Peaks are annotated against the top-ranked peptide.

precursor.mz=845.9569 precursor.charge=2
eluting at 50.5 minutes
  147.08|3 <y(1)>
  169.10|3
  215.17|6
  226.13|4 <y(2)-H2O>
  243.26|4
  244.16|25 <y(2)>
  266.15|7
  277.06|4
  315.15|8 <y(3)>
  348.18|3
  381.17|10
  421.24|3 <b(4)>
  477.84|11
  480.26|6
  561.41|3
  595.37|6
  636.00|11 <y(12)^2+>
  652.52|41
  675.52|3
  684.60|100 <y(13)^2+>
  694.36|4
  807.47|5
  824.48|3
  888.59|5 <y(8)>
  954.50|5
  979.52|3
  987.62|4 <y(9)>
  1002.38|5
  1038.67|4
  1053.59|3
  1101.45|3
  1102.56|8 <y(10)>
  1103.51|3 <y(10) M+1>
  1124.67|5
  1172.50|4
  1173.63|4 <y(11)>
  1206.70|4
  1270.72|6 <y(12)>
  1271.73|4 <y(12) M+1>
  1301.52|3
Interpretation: (pyro)-QIVPPADVDVIM(ox)VAPK
Conf.: almost certain
Share of listed intensity explained: 54%
Order not shown by the fragments: Q1-V3, D9-V13

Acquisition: Sample details: organism: Ruminiclostridium cellulolyticum + Desulfovibrio vulgaris + Methanospirillum hungatei + Methanosaeta concilii; strain: H10 + Hildenborough + JF-1 + GP6; material: cells (quad-culture cell pellet); medium: modified VM medium with 10 g/L cellulose. Protein digestion was performed with trypsin. The instrument in this experiment was LTQ Orbitrap Elite; ions were fragmented by HCD. Fragment m/z values are accurate only to about 0.5.